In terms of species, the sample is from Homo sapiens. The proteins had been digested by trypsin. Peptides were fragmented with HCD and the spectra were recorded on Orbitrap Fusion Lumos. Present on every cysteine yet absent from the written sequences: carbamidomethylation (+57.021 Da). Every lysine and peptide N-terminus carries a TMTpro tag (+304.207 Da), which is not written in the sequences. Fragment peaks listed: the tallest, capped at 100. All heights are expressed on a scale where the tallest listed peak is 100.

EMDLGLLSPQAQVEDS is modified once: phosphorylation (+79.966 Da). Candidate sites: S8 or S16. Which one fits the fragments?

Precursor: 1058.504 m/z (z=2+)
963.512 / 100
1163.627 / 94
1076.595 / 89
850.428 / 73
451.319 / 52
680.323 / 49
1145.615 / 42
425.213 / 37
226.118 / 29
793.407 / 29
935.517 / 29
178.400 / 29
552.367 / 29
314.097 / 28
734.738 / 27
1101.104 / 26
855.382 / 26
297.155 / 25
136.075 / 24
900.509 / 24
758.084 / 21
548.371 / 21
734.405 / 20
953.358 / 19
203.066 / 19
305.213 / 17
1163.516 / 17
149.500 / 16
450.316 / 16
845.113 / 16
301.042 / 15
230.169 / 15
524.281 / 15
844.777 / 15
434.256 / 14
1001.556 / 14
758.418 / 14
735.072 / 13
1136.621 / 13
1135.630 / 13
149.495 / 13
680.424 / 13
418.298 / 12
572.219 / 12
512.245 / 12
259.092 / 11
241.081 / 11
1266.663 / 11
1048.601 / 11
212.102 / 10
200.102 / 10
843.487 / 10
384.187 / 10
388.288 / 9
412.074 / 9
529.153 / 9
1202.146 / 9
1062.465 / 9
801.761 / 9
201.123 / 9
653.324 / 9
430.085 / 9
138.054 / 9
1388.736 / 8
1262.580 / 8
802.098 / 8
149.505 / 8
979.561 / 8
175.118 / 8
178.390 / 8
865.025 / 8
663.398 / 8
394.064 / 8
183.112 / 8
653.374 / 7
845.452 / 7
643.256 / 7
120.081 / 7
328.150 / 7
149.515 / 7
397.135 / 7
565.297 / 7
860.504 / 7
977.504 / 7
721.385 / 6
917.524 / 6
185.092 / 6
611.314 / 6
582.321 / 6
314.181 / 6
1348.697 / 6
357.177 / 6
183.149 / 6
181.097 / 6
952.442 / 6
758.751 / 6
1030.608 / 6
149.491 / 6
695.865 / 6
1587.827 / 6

The modified residue is S16: EMDLGLLSPQAQVEDS[Phospho]. Ion evidence (y2 at 301.042, y8 at 953.358 and b8 at 1163.627) fits S16, not S8.

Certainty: 0.90
Assigned peaks:
b6	963.51
b8	1163.63
b7	1076.60
b5	850.43
b3	680.32
b8-H2O	1145.62
internal PQAQ	425.21
b4	793.41
a6	935.52
y8-H3PO4	855.38
internal PQA	297.16
y8	953.36
y2-H3PO4	203.07
whole tag	305.21
y2	301.04
internal PQAQV	524.28
b1	434.26
a8	1135.63
a7	1048.60
internal SPQA	384.19
y3-H2O	412.07
y4	529.15
internal PQAQVE	653.32
y3	430.09
b10	1388.74
b2	565.30
internal QVE	357.18
b12	1587.83